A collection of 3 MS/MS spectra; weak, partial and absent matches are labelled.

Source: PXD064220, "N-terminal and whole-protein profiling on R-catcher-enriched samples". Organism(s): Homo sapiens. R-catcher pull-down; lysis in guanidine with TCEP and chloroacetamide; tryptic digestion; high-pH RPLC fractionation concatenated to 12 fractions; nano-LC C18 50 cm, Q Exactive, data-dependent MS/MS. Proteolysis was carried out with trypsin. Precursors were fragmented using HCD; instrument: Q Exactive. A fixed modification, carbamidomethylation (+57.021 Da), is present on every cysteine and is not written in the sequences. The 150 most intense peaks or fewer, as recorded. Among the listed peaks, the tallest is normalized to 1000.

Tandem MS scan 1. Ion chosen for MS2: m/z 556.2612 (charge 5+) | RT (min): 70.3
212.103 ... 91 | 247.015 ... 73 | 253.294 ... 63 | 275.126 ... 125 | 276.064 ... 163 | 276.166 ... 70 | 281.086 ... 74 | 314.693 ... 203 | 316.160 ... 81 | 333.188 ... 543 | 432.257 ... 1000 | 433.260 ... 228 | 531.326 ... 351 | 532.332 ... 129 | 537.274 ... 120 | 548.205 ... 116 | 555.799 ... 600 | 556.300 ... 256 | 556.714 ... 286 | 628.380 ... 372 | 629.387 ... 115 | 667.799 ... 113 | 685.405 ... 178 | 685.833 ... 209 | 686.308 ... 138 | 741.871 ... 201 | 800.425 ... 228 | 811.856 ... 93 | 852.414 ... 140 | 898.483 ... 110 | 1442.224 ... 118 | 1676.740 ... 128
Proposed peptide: QEAPRNMVHPNVICDGCNGPVVGTR
Estimated probability: 90%
Fragment ions:
- int(PN), 212.103
- int(CD), 276.064
- y2, 276.166
- y6 2+, 314.693
- y3-NH3, 316.160
- y3, 333.188
- y4, 432.257
- y4 M+1, 433.260
- y5, 531.326
- y5 M+1, 532.332
- y6, 628.380
- y6 M+1, 629.387
- y7, 685.405

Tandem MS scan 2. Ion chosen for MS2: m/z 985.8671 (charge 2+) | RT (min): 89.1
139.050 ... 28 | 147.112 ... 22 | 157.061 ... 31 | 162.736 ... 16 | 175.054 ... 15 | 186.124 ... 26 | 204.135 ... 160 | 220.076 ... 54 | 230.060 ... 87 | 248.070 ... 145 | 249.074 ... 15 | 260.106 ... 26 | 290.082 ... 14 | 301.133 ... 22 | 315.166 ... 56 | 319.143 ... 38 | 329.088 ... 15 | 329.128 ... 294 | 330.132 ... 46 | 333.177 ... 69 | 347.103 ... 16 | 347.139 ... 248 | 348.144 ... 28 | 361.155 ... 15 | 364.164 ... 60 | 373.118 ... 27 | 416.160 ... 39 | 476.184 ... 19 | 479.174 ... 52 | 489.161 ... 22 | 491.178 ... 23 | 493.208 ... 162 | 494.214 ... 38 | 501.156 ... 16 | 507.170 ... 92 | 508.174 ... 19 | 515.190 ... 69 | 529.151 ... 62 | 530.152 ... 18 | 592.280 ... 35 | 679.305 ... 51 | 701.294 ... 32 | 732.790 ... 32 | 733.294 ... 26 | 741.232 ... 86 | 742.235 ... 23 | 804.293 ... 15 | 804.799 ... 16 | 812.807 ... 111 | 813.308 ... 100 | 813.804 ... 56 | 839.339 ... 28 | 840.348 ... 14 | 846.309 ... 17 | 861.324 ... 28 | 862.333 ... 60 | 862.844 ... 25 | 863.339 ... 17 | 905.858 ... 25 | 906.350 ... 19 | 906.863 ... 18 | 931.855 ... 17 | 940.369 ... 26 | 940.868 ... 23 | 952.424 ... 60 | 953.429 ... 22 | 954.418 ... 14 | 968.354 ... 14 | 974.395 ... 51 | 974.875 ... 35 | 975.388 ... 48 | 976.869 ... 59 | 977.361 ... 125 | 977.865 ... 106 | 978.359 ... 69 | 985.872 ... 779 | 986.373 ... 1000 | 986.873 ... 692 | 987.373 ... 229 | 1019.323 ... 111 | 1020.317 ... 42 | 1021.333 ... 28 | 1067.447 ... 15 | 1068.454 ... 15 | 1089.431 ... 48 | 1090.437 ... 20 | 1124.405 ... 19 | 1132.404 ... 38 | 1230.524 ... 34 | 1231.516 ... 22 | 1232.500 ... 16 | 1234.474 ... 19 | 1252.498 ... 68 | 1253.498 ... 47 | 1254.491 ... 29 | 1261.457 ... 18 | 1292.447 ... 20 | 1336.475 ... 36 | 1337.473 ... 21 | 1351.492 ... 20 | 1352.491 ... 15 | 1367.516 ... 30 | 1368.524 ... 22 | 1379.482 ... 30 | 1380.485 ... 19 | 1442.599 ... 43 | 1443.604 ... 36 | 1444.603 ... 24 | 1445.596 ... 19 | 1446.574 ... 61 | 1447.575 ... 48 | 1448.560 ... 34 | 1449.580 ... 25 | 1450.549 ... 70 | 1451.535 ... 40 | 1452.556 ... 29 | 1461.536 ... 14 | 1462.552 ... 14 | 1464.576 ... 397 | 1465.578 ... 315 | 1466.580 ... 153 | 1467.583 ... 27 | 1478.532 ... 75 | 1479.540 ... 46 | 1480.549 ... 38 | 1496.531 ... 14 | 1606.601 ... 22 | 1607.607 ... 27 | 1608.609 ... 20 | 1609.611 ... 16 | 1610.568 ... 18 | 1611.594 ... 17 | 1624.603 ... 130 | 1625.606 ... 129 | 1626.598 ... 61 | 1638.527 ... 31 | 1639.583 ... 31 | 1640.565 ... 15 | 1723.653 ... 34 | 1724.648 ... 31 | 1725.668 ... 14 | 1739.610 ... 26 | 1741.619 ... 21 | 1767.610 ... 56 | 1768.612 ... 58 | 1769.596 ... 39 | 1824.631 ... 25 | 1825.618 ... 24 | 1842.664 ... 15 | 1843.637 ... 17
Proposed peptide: CSVCPDYDLCSVCEGK plus a sodium ion in place of a proton (+21.982 Da), site not determined
Estimated probability: 90%
Fragment ions:
- y1, 147.112
- y2-H2O, 186.124
- y2, 204.135
- a2, 220.076
- b2-H2O, 230.060
- b2, 248.070
- b2 M+1, 249.074
- int(VC), 260.106
- int(CE), 290.082
- y3-H2O, 315.166
- a3, 319.143
- b3-H2O, 329.128
- b3-H2O M+1, 330.132
- y3, 333.177
- int(CEG), 347.103
- b3, 347.139
- b3 M+1, 348.144
- int(LCS), 361.155
- y4-NH3, 476.184
- a4, 479.174
- b4-H2O, 489.161
- y4, 493.208
- y4 M+1, 494.214
- b4, 507.170
- b4 M+1, 508.174
- y5, 592.280
- y6, 679.305
- y12 2+, 732.790
- y12 2+ M+1, 733.294
- b6, 741.232
- b6 M+1, 742.235
- y13-NH3 2+, 804.293
- y13-NH3 2+ M+1, 804.799
- y13 2+, 812.807
- y13 2+ M+1, 813.308
- y13 2+ M+2, 813.804
- y7, 839.339
- y7 M+1, 840.348
- y15 2+, 905.858
- y8, 952.424
- y8 M+1, 953.429
- parent-H2O 2+, 976.869
- parent-NH3 2+, 977.361
- parent-NH3 2+ M+1, 977.865
- parent-NH3 2+ M+2, 978.359
- parent 2+, 985.872
- parent 2+ M+1, 986.373
- parent 2+ M+2, 986.873
- parent 2+ M+3, 987.373
- b8, 1019.323
- b8 M+1, 1020.317
- y9, 1067.447
- y9 M+1, 1068.454
- b9, 1132.404
- y10, 1230.524
- b10, 1292.447
- y11, 1367.516
- y11 M+1, 1368.524
- y12-H2O, 1446.574
- y12-H2O M+1, 1447.575
- a12, 1450.549
- y12, 1464.576
- y12 M+1, 1465.578
- y12 M+2, 1466.580
- y12 M+3, 1467.583
- b12, 1478.532
- b12 M+1, 1479.540
- b12 M+2, 1480.549
- y13-H2O, 1606.601
- y13-H2O M+1, 1607.607
- y13-H2O M+2, 1608.609
- y13-H2O M+3, 1609.611
- y13, 1624.603
- y13 M+1, 1625.606
- y13 M+2, 1626.598
- a14, 1739.610
- b14, 1767.610
- b14 M+1, 1768.612
- b15, 1824.631

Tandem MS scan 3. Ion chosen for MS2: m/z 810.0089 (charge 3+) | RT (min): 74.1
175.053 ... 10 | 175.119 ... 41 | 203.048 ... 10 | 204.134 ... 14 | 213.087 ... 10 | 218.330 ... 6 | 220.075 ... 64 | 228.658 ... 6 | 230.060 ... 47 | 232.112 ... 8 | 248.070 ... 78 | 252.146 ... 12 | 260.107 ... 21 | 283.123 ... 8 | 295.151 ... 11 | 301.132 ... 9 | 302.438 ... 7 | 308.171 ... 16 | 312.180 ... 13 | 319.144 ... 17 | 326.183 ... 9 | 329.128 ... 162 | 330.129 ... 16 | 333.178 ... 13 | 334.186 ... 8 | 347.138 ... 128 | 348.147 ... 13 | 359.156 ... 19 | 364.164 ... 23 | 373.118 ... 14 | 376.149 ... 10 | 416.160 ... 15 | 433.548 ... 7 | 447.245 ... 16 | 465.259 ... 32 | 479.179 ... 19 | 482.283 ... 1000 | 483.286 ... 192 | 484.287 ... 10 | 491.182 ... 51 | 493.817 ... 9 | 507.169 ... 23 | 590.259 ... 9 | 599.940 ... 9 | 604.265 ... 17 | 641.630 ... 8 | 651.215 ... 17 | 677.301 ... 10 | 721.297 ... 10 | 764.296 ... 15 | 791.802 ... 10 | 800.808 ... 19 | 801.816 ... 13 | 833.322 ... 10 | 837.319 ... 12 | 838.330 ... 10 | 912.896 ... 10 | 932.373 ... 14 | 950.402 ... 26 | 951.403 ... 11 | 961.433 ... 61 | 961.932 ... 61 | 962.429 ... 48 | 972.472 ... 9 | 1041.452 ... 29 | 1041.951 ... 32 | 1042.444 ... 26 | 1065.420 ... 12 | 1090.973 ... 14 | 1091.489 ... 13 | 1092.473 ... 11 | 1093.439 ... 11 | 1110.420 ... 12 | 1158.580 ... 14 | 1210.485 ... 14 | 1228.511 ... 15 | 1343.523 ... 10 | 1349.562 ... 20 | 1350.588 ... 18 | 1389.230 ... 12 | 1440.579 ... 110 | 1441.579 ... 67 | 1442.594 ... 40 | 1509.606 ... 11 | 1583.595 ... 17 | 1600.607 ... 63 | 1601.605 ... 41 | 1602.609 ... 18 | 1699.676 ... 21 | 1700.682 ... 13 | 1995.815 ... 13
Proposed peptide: unidentified